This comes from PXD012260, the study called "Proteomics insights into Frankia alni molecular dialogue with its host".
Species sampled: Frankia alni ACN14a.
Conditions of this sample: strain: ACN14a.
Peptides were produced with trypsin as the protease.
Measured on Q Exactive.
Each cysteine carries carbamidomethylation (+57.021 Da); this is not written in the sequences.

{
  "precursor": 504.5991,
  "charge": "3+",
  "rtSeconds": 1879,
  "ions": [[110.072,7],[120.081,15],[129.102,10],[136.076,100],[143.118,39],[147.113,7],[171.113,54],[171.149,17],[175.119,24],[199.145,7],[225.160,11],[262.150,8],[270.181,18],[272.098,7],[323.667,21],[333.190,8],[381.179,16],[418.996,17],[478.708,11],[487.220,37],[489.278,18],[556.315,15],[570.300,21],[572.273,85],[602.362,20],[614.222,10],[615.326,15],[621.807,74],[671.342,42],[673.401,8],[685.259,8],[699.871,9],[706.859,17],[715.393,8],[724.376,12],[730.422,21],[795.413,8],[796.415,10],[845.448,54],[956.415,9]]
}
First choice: VAVVGLPDDERGER 0.99
Cleavages seen: 8 of 13; Protein: Short-chain-fatty-acid--CoA ligase (Acyl-CoA synthetase) (FadK-like) (FRAAL3361, Q0RKF3); Protein positions: 445-458; Species: Frankia alni; Order not fixed by the main ion series: G5-L6, P7-D8, E10-E13
What each peak is: {"175.12": "y1", "323.67": "y5++", "381.18": "y6++", "487.22": "y8++", "572.27": "y10++", "621.81": "y11++", "671.34": "y12++", "706.86": "y13++", "171.11": "b2", "270.18": "b3", "956.42": "y8-NH3", "478.71": "y8-NH3++", "143.12": "a2", "171.15": "int VV-CO", "199.15": "int VV"}